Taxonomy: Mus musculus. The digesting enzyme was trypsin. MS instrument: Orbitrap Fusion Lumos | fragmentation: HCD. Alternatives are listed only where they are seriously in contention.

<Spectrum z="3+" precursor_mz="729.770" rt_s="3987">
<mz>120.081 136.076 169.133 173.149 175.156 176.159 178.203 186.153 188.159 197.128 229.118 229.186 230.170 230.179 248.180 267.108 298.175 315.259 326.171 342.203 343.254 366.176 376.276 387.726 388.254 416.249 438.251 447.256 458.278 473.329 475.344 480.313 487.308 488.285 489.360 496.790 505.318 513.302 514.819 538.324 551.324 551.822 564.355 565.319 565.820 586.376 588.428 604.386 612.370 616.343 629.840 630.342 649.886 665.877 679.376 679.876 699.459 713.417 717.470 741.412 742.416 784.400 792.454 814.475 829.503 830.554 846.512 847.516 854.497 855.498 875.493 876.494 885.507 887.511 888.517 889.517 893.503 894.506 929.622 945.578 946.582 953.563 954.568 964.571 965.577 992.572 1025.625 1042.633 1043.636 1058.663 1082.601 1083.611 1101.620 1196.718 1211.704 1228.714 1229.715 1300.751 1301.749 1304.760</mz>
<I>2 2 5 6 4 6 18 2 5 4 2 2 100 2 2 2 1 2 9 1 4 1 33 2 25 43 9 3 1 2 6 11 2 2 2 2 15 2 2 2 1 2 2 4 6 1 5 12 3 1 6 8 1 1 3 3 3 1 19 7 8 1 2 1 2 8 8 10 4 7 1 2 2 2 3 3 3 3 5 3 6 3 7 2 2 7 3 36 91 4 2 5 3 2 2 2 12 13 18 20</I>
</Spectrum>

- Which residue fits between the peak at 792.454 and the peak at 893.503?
  Spacing 101.049 -> threonine (T), residue mass 101.048.

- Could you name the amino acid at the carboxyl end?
  K = lysine.

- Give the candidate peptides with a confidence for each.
  #1 (tmt)-IHPSQTVHEVLELVK(tmt), very strong

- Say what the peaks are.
    230.170 tag ion
  315.259 a1
  343.254 b1
  376.276 y1
  387.726 b5-H2O^2
  438.251 b6-H2O^2
  447.256 b6^2
  475.344 y2
  480.313 b2
  496.790 b7^2
  565.319 b8^2
  588.428 y3
  629.840 b9^2
  630.342 b9^2 M+1
  679.376 b10^2
  679.876 b10^2 M+1
  699.459 y4-H2O
  717.470 y4
  792.454 b5
  830.554 y5
  854.497 y13^2
  875.493 b6-H2O
  893.503 b6
  929.622 y6
  964.571 a7
  992.572 b7
  1058.663 y7

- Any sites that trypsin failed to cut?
  The peptide contains none.